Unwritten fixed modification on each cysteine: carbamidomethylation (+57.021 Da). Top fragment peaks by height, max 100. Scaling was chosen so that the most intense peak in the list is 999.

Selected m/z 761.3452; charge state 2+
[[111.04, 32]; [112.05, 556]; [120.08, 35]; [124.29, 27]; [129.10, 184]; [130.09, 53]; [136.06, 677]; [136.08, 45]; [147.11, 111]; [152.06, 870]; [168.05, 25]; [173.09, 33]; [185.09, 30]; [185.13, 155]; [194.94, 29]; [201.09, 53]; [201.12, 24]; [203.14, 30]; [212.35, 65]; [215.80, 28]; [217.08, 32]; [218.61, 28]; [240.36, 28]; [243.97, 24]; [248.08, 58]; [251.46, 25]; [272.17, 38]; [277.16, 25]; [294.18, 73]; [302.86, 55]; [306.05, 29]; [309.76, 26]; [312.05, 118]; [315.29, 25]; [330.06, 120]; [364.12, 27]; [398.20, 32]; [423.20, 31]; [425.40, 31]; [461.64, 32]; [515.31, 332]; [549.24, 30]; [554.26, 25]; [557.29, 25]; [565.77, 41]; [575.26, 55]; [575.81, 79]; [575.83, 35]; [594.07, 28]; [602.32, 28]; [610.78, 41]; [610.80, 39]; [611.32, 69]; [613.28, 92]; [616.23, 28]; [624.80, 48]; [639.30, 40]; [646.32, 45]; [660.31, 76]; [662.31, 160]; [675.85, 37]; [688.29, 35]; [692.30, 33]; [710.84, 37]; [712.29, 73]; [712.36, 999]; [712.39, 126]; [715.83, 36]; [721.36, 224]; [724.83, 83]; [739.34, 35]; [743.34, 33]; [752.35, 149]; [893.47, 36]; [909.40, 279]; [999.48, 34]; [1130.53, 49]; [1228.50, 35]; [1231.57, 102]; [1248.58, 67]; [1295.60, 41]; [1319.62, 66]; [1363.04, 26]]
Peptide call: KRFT[Phospho]PEEEMFK (99%)
Precursor mass error: +1.6 ppm; Cleavages seen: 5 of 10; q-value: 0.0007; Protein: Ankyrin-2 (ANK2, Q01484); Observed mass: 1520.676 Da; Order taken from the database: K1-T4, P5-E7
Fragment assignments:
147.11 → y1 +K
294.18 → y2 +F
554.26 → y4 +EM
909.40 → y7 +PEE
613.28 → b4
549.24 → b8 2+
1228.50 → b9 +M
688.29 → b10 2+ +F
129.10 → y1-H2O
130.09 → y1-NH3
1295.60 → y10-H3PO4
515.31 → b4-H3PO4
999.48 → b8-H3PO4
1130.53 → b9-H3PO4
565.77 → b9-H3PO4 2+
639.30 → b10-H3PO4 2+
712.36 → precursor-H3PO4 2+
616.23 → PEEEM internal
120.08 → imm(F)

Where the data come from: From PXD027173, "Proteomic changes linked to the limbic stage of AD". Species sampled: Homo sapiens. Postmortem brain regions affected in the limbic stage of Alzheimer's disease (Braak III-IV) were compared with control brains by global proteomics, acetylation stoichiometry and phosphoproteomics. The regions are total hippocampus, CA1, entorhinal cortex and perirhinal cortex. Only 7 runs are deposited here, all from Alzheimer's disease tissue, mostly phosphoproteome runs. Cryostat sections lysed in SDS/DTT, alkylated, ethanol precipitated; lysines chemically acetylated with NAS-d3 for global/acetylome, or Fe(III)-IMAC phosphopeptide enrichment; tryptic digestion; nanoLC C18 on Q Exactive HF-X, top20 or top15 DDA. Experimental condition: material: brain tissue, entorhinal cortex; clinical group: Alzheimer's disease (Braak stage III-IV); extract: Fe(III)-IMAC phosphopeptide enrichment. The proteins had been digested by trypsin. Fragmentation: HCD.